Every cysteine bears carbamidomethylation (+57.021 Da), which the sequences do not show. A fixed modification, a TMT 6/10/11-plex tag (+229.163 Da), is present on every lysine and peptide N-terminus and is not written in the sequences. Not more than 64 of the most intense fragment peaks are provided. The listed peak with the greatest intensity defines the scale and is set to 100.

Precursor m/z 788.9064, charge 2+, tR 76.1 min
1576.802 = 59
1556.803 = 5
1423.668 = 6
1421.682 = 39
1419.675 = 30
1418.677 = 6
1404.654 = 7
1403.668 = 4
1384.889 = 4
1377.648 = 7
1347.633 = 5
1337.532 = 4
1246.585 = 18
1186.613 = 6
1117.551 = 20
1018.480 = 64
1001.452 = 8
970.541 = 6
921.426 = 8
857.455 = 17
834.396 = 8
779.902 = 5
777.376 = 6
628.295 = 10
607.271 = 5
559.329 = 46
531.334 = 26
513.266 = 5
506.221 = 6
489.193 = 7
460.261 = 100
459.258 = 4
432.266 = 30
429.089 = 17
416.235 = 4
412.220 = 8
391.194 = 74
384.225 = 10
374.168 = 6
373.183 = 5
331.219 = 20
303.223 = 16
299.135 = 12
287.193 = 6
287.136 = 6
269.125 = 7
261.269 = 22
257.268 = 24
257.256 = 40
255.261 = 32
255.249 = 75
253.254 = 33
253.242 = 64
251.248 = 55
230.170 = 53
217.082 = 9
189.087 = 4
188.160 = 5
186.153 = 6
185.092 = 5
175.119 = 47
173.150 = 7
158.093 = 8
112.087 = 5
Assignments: 460.261 b2; 391.194 y3; 1018.480 y10; 1576.802 prec; 230.170 whole tag; 175.119 y1; 559.329 b3; 432.266 a2; 531.334 a3; 331.219 b1; 1117.551 y11; 1246.585 y12; 857.455 b7; 303.223 a1; 299.135 int. PSGG; 217.082 int. TD; 1001.452 y10-NH3; 412.220 int. PSGGL; 921.426 y9; 834.396 y8; 158.093 y1-NH3; 489.193 y4-NH3; 287.136 y2-NH3; 777.376 y7; 506.221 y4; 970.541 b8; 374.168 y3-NH3; 1186.613 b10; 185.092 int. PS; 779.902 prec-H2O 2+; 373.183 y3-H2O; 607.271 y5; 513.266 int. PSGGLT; 112.087 Imm-R-NH3; 189.087 int. TD-CO
Top hit: TEVPSGGLTDSER
ID confidence: 99%
Modifications: only the fixed ones
Theoretical neutral mass: 1575.7943 Da
Mass error: +2.5 ppm
Bond coverage: 11 of 12
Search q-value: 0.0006
From protein: FAS-associated death domain protein-like (A0A3Q2CZW9)
Position in protein: 88-100
Protein's organism: Cyprinodon variegatus
Precursor neutral mass: 1575.798 Da

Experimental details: In terms of species, the sample is from Cyprinodon variegatus. Sample details: run type: fraction series; material: liver; sex: male; TMT mix: 5 ethinyl estradiol 100 ng/L pools and 5 solvent control (DMSO) pools; time: 7 days exposure. The peptides result from digestion with trypsin. Instrument = LTQ Orbitrap Elite.